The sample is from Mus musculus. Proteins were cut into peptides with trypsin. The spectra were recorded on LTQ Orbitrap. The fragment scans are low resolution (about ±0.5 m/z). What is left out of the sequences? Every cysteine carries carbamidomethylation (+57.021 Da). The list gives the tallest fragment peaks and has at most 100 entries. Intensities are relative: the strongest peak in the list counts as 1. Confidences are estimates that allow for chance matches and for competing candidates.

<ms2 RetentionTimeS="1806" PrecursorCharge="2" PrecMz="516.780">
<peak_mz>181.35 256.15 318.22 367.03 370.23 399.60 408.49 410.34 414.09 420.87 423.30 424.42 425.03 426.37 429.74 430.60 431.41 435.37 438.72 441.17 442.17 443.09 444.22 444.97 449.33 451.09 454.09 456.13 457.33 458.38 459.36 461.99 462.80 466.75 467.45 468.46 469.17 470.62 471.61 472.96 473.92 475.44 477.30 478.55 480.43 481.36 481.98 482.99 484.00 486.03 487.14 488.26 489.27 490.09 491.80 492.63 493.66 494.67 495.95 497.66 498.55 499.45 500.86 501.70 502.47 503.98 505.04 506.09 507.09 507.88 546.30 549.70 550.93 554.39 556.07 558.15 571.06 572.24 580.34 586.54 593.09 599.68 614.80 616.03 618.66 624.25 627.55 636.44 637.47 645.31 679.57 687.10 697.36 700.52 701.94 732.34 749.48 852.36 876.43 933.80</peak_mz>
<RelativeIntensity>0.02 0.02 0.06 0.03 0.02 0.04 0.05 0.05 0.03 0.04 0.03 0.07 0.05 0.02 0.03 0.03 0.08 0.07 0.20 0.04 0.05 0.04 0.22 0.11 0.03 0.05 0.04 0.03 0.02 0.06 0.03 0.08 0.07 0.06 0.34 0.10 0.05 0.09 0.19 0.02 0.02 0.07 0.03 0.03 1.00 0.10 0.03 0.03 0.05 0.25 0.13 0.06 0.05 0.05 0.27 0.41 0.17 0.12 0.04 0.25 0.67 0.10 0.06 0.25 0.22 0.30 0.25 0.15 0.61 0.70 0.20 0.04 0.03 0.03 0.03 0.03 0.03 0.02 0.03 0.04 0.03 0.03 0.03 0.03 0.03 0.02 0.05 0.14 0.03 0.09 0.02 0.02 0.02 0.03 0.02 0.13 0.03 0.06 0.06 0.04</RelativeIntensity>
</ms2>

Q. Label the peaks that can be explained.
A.
318.22 y2
438.72 y8 2+
467.45 y9 2+
469.17 b6-H2O
507.88 parent-H2O 2+
546.30 y4
645.31 y5
697.36 b8-H2O
732.34 y6
852.36 b9
876.43 y8

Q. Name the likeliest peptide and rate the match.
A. VGGSSVDLHR[Label:13C(6)]
Confidence: 99%